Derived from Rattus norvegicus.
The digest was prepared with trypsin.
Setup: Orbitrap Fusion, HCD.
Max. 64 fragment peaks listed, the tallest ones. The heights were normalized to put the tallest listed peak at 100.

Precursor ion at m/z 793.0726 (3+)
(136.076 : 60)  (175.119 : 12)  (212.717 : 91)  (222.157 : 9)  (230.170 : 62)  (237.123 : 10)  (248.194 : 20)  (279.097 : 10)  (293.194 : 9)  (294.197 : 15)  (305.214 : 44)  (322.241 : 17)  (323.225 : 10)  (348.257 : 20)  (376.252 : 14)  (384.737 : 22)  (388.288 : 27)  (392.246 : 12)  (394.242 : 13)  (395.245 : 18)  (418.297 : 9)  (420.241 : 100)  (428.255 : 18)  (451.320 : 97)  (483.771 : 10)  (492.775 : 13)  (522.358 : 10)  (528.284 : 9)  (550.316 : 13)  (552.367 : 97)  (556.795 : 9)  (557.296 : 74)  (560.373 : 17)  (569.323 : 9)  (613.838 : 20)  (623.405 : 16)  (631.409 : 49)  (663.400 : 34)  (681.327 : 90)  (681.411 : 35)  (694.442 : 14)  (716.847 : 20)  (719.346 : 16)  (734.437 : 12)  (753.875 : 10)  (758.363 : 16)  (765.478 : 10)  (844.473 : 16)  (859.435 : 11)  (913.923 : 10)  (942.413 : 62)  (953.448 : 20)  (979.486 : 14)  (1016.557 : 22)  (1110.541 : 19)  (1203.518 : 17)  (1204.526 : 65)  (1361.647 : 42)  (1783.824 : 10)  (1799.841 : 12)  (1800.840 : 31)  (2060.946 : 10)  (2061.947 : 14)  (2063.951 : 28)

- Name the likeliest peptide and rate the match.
  [+304.2071]-DC[+57.0215]RYALYDATYETK[+304.2071] (confidence 0.99)

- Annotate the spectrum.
  136.076 imm. Y | 279.097 internal-YD | 305.214 tag ion | 392.246 a1 | 420.241 b1 | 451.320 y1 | 552.367 y2 | 557.296 y7-18^2 | 663.400 y3-18 | 681.327 b8^2 | 681.411 y3 | 716.847 b9^2 | 719.346 b3-17 | 758.363 b10-18^2 | 844.473 y4 | 953.448 b5-17 | 979.486 y13^2 | 1016.557 y6 | 1361.647 b8

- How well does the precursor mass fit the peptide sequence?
  The m/z calculates to 793.0712, so the error is +1.8 ppm.

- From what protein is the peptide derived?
  Cofilin-1 (Cfl1, P45592), residues 79 to 92; number of other genes with the same peptide: 2.